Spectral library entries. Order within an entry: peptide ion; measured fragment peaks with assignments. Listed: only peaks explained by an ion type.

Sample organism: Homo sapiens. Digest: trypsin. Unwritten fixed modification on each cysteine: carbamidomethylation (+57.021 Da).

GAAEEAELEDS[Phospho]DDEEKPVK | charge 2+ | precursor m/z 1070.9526
343.233 17 y3
458.181 9 b5
471.329 21 y4
600.375 5 y5
658.269 14 b7
729.418 11 y6
753.341 4 b8-H2O
771.356 11 b8
844.440 7 y7
900.389 3 b9
959.473 7 y8
1015.414 4 b10
1021.962 100 prec-H3PO4^2
1061.942 6 prec-H2O^2
1062.444 9 prec-NH3^2
1143.513 5 y10-H3PO4
1241.494 3 y10
1385.651 3 y12-H3PO4
1483.621 6 y12
1670.537 3 b15
Estimated confidence: 99%